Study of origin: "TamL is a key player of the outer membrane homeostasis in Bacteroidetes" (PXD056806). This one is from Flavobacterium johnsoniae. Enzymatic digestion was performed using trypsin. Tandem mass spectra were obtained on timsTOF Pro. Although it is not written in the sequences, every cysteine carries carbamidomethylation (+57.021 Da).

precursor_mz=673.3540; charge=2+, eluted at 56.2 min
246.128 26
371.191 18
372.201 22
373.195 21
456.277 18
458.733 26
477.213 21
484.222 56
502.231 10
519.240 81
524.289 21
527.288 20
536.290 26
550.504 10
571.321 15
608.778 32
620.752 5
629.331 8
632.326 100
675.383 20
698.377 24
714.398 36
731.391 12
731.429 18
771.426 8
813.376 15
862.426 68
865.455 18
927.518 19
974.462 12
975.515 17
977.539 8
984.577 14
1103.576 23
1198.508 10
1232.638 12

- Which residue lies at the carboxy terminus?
  That is lysine (K).

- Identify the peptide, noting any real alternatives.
  IEQIMVIGEGEK (near certain, 99%)

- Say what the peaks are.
  371.191 is b3 | 502.231 is int EQIM | 519.240 is y5 | 632.326 is y6 | 731.391 is y7 | 862.426 is y8 | 975.515 is y9 | 1103.576 is y10

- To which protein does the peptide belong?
  Long-chain acyl-CoA synthetase (SAMN05444388_102260, A0A1M5IUP5), residues 480 to 491; it is shared, with other genes numbering 1.

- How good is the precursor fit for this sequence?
  The error is -1.8 ppm, given a calculated m/z of 673.3552.

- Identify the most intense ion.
  Assignment for m/z 632.326: y6, i.e. the last 6 residues (IGEGEK), charge 1+.